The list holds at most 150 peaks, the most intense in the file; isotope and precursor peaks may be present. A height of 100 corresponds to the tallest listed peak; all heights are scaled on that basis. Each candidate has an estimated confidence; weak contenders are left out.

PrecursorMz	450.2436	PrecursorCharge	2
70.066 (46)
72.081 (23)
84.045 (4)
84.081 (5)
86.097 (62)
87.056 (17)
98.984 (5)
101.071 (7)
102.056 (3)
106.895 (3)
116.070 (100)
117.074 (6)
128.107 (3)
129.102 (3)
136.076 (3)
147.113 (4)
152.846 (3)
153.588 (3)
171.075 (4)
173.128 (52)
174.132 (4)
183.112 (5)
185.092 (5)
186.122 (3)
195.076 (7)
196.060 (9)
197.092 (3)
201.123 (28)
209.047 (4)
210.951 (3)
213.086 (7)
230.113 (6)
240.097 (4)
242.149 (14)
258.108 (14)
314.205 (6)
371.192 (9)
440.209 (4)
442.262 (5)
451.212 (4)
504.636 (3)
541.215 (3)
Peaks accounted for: y1 (116.070) | y2 (230.113) | b2 (201.123) | b3 (314.205) | b4 (442.262) | y2-NH3 (213.086) | y4-H2O (440.209) | b2-H2O (183.112) | a2 (173.128) | int QE-H2O (240.097) | int IQ (242.149) | int QE (258.108) | int IQE (371.192) | imm. P (70.066) | imm. V (72.081) | imm. E-H2O (84.045) | imm. L/I (86.097) | imm. N (87.056) | imm. Q (101.071) | imm. E (102.056) | y1 iso1 (117.074) | a2 iso1 (174.132)
Candidates:
1. SLIQEVNP - 99%
Elemental formula: C39H66N10O14
Calculated monoisotopic mass: 898.4760 Da
Precursor error: -3.7 ppm
Matched intensity: 85%
Bond coverage: 5 of 7
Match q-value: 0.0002
From protein: Uncharacterized protein (NITMOv2_1890, A0A0K2GBI1)
Protein positions: 196-203

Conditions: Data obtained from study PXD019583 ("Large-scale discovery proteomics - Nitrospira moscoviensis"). organism=Nitrospira moscoviensis. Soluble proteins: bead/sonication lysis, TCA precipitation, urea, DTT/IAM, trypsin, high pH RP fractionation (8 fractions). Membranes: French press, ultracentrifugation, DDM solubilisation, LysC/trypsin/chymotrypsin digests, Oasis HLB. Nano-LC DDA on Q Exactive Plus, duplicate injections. Sample conditions: run type: fraction series; strain: M-1; genome: NZ_CP011801.1; material: cells; medium: NOB mineral salts medium with nitrite; setting: membrane bioreactor, steady state; extract: soluble protein fraction, high pH reversed-phase fractionated; fraction: high pH fraction 2. Peptides were produced with trypsin as the protease.